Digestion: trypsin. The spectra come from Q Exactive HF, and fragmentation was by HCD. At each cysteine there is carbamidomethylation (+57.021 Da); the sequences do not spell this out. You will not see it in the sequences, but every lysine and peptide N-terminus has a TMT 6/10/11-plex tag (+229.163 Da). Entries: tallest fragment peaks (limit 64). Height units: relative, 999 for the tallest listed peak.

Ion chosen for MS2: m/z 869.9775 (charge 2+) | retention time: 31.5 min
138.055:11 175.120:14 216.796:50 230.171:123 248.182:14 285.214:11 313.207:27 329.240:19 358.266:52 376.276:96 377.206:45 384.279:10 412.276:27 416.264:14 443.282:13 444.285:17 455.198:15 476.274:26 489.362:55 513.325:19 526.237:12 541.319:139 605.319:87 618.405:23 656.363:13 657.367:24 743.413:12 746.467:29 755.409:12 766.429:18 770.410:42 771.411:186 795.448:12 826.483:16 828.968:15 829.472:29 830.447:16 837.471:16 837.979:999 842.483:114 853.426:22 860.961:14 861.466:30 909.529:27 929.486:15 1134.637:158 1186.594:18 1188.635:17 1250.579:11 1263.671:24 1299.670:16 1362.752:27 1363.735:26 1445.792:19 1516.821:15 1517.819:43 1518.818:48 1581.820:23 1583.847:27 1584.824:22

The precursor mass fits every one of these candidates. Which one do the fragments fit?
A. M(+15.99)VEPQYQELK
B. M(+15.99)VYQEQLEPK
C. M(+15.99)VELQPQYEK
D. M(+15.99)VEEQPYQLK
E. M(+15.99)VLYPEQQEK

Option A.

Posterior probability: 0.99
Ion assignments: 837.979 is parent-CH4SO++, 1134.637 is y7, 541.319 is b3-CH4SO, 230.171 is tag ion, 376.276 is y1, 605.319 is b3, 489.362 is y2, 358.266 is y1-H2O, 377.206 is b1, 861.466 is parent-NH3++, 746.467 is y4, 909.529 is y5, 1362.752 is y9, 412.276 is b2-CH4SO, 476.274 is b2, 1263.671 is y8, 618.405 is y3, 1186.594 is b8-CH4SO, 766.429 is b5-CH4SO, 860.961 is parent-H2O++, 1250.579 is b8